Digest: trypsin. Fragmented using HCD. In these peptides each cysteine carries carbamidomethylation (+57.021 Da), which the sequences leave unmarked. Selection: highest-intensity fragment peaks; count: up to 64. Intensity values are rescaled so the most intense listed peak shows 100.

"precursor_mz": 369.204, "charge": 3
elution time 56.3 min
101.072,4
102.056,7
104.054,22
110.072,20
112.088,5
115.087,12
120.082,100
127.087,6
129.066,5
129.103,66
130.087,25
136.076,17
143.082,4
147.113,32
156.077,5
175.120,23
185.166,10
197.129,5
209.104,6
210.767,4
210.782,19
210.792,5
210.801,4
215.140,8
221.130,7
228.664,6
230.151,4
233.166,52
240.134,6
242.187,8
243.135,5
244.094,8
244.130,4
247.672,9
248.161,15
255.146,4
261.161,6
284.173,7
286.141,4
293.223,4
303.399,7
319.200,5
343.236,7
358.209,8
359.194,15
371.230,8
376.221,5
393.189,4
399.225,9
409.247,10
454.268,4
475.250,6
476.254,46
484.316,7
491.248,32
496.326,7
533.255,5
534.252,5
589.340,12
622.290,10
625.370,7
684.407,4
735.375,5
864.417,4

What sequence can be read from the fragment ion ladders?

The precursor at m/z 369.204 with charge 3+ has a neutral mass of 1104.590 Da.

y ions: C-terminus first, starting mass water plus a proton (19.018):
y1 147.113: +128.095 = K
y2 248.161: +101.048 = T
y3 376.221: +128.060 = Q
y4 491.248: +115.027 = D
y5 622.290: +131.042 = M
y6 735.375: +113.085 = L/I
y7 864.417: +129.042 = E
Subtract the last y ion from the whole peptide (MH+): 241.18 = tentatively K + L/I, order unknown

The b series goes from the N-terminus, and its starting value is a proton (1.007):
b2 242.187: +241.180 = tentatively K + L/I, order unknown
b3 371.230: +129.043 = E
b4 484.316: +113.086 = L/I

Result: (241.180 Da)ELMDQTK, incomplete where a mass is shown. Leu and Ile weigh the same, so both are written L.

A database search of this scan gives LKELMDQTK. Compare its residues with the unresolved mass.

LK weighs 241.179, for the gap of 241.180.
Whole peptide: calculated 1104.585 Da, measured 1104.590.

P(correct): 0.99
Peak assignments: y(1) 147.113 | y(2) 248.161 | y(3) 376.221 | y(4) 491.248 | y(5) 622.290 | y(6) 735.375 | y(7) 864.417 | b(2) 242.187 | b(3) 371.230 | b(4) 484.316 | y(1)-H2O 129.103 | y(1)-NH3 130.087 | y(2)-H2O 230.151 | y(3)-H2O 358.209 | y(3)-NH3 359.194 | a(3) 343.236 | immonium Q 101.072 | immonium E 102.056 | immonium M 104.054